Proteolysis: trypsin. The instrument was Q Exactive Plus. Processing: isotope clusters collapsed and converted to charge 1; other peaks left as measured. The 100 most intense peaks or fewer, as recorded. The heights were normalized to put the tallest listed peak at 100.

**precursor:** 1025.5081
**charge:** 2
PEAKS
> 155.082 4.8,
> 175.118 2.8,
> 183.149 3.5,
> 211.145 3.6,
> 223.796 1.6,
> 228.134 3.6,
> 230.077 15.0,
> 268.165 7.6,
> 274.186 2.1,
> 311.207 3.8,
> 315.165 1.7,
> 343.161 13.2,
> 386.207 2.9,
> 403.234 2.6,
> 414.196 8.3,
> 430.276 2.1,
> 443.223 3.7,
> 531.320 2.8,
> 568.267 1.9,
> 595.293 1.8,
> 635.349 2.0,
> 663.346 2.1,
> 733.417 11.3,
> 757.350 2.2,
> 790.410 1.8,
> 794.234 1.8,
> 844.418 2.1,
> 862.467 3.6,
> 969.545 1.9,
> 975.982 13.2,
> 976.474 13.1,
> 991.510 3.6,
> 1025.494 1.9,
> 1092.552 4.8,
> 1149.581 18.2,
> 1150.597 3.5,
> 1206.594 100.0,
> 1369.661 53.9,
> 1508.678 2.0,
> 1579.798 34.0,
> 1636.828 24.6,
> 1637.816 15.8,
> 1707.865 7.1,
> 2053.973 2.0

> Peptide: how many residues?
Peptide length = 21 residues.

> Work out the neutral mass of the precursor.
The calculation (m/z − 1.00728) × 2 returns 2049.002 Da.

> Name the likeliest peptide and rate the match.
N(deam)GGLAGPLYGGTEETTTGVVR
Reliability: 98%

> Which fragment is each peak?
1206.594 = y12 | 1369.661 = y13 | 1579.798 = y15 | 1636.828 = y16 | 1149.581 = y11 | 230.077 = b3 | 343.161 = b4 | 733.417 = y7 | 414.196 = b5 | 268.165 = internal GPL | 1707.865 = y17 | 155.082 = internal GP | 1092.552 = y10 | 862.467 = y8 | 211.145 = internal PL | 991.510 = y9 | 228.134 = internal GGL | 183.149 = internal PL-CO | 531.320 = y5 | 175.118 = y1 | 430.276 = y4 | 274.186 = y2 | 663.346 = b8-H2O | 844.418 = b9 | 568.267 = b7 | 595.293 = y12-NH3++ | 790.410 = y15++ | 315.165 = a4

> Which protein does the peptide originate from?
Adenosylhomocysteinase (ahcY1, A0A060HIF9), residues 150 to 170.

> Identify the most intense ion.
m/z 1206.594 is labelled y12, which refers to the last 12 residues (GGTEETTTGVVR), charge 1+.